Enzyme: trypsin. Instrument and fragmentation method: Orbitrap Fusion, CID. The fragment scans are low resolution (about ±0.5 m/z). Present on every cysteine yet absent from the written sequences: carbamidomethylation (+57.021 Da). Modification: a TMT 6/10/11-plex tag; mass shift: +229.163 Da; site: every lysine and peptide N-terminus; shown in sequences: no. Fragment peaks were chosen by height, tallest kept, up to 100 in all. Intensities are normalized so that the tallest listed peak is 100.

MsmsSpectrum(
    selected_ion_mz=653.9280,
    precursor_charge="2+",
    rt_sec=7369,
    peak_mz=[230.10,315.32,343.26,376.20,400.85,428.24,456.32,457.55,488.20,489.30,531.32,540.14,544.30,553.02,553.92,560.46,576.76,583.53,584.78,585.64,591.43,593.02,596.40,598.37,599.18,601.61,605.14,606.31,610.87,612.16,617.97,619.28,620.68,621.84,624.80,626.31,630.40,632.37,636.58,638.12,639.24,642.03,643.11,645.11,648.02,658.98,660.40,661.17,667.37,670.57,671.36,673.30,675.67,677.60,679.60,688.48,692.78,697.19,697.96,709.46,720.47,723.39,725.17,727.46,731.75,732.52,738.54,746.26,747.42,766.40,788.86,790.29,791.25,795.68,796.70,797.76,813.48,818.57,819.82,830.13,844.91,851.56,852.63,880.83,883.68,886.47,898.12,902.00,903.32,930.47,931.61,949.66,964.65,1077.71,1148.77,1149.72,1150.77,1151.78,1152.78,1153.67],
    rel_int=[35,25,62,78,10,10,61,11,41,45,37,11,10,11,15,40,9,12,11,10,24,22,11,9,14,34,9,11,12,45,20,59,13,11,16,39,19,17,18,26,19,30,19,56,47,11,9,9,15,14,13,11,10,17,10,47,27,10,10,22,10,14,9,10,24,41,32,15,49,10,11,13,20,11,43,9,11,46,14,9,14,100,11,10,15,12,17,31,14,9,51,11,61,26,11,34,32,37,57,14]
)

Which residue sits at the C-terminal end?
Lysine, K.

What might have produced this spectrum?
LLYQALK [0.99]

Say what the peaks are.
315.32 a1
343.26 b1
376.20 y1
456.32 b2
489.30 y2
560.46 y3
591.43 a3
619.28 b3
645.11 precursor-H2O 2+
688.48 y4
747.42 b4
818.57 b5
851.56 y5
852.63 y5 iso1
931.61 b6
964.65 y6